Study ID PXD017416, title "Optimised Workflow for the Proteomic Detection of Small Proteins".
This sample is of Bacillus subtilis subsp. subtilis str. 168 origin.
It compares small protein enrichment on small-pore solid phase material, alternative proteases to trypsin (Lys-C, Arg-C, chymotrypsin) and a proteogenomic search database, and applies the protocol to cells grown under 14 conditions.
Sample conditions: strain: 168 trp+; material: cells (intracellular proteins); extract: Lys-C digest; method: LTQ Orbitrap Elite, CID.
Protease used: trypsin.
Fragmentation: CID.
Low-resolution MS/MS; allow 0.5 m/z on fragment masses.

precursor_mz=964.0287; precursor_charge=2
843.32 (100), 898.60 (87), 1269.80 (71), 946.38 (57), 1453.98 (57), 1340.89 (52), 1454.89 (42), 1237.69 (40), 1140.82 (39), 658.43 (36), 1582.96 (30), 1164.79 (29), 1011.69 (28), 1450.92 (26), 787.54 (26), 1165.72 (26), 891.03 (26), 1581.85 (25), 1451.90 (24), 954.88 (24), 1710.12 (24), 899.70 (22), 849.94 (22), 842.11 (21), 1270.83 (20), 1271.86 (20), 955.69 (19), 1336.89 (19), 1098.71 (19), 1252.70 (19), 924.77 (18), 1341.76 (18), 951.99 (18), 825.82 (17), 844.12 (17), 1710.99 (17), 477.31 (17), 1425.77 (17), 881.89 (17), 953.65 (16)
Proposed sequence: IEGLSREILEEALQQAK (firm, 99%)
Chemical formula: C83H143N23O29 | Calculated mass: 1926.0422 Da | Share of listed intensity explained: 58% | Backbone bonds with an ion: 9 of 16 | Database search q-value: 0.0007 | Protein match: Polyribonucleotide nucleotidyltransferase (pnp, P50849) | Order not fixed by the main ion series: I1-E2, G3-I8, A16-K17
Annotated peaks:
y15++ 843.32
b8 898.60
b11 1269.80
b13 1453.98
b12 1340.89
b13 isotope 1454.89
b10 1140.82
y6 658.43
b14 isotope 1582.96
b9 1011.69
y7 787.54
b14 1581.85
b15 1710.12
b8 isotope 899.70
b11 isotope 1270.83
b11-NH3 1252.70
b12 isotope 1341.76
b15 isotope 1710.99